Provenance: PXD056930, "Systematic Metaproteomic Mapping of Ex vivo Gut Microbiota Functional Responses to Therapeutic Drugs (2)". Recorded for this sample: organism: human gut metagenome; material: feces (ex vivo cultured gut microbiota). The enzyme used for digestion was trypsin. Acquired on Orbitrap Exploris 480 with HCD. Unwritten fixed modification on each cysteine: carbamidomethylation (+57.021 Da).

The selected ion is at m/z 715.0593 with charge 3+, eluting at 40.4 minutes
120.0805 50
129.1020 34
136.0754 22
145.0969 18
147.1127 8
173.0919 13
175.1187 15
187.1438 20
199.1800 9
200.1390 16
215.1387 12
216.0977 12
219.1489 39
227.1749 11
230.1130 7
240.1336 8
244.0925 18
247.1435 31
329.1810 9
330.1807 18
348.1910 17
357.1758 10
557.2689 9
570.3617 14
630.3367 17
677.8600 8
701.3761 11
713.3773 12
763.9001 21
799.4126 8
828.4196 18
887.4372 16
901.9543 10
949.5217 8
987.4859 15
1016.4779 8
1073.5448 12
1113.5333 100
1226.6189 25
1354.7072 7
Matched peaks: y1 175.1187 | y5 630.3367 | y6 701.3761 | y8 887.4372 | y9 1016.4779 | y10 1113.5333 | y10^2 557.2689 | y11 1226.6189 | y12 1354.7072 | y12^2 677.8600 | y13^2 713.3773 | b2 247.1435 | b3 348.1910 | b3-H2O 330.1807 | a2 219.1489 | int(TI-CO) 187.1438 | int(AK) 200.1390 | int(TI) 215.1387 | int(GTVA) 329.1810 | imm(F) 120.0805
Proposed sequence: VFTIGTVAKLPEGEAPCVVR
Match confidence: confident
Formula: C96H159N25O28S; Theoretical neutral mass: 2142.1507 Da; Precursor error: +2.5 ppm; Matched intensity: 61%; Bonds covered: 11 of 19; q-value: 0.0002; Residues whose order the peaks leave open: V1-F2, I4-V7, G13-E14, P16-V19